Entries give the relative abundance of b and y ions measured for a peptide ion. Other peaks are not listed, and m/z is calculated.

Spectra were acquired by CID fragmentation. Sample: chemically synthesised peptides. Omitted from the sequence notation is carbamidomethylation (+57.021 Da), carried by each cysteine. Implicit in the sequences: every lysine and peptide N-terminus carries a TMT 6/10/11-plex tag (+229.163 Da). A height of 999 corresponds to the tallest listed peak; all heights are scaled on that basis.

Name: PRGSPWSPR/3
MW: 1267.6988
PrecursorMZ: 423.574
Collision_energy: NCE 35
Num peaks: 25
175.1190 170 y_1
242.1657 280 b_2²⁺
270.6764 120 b_3²⁺
272.1717 120 y_2
273.1452 30 y_4²⁺
314.1924 230 b_4²⁺
321.6715 460 y_5²⁺
327.2230 10 b_1
359.2037 430 y_3
362.7188 30 b_5²⁺
365.1876 40 y_6²⁺
393.6983 60 y_7²⁺
455.7585 210 b_6²⁺
471.7488 20 y_8²⁺
483.3241 40 b_2
499.2745 999 b_7²⁺
540.3455 30 b_3
545.2831 420 y_4
547.8008 240 b_8²⁺
627.3776 40 b_4
642.3358 500 y_5
729.3679 60 y_6
786.3893 130 y_7
910.5096 30 b_6
997.5417 10 b_7

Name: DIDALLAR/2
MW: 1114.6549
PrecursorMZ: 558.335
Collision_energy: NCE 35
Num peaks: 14
175.1190 90 y_1
246.1561 20 y_2
345.1971 180 b_1
359.2401 20 y_3
458.2812 70 b_2
472.3242 10 y_4
543.3613 999 y_5
573.3082 949 b_3
644.3453 150 b_4
658.3882 60 y_6
757.4293 310 b_5
771.4723 150 y_7
870.5134 230 b_6
941.5505 150 b_7

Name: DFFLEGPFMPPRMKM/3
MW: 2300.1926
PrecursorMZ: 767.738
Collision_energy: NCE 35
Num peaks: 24
345.1971 70 b_1
492.2656 60 b_2
494.7853 100 y_6²⁺
507.3162 20 y_2
560.3055 20 y_7²⁺
638.3567 40 y_3
639.3340 120 b_3
682.3661 70 y_9²⁺
710.8769 999 y_10²⁺
752.4180 100 b_4
775.3982 10 y_11²⁺
831.9402 70 y_12²⁺
832.4288 120 b_12²⁺
881.4606 410 b_5
891.5106 40 y_5
905.4744 80 y_13²⁺
938.4821 120 b_6
979.0086 250 y_14²⁺
988.5634 150 y_6
1119.6039 30 y_7
1182.6033 60 b_8
1266.6722 30 y_8
1313.6438 70 b_9
1420.7465 20 y_10

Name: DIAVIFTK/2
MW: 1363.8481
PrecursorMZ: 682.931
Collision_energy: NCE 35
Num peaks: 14
345.1971 619 b_1
376.2757 270 y_1
458.2812 490 b_2
477.3234 440 y_2
529.3184 739 b_3
624.3918 929 y_3
628.3867 999 b_4
737.4759 949 y_4
741.4708 669 b_5
836.5443 490 y_5
888.5392 280 b_6
907.5814 709 y_6
989.5869 140 b_7
1020.6655 300 y_7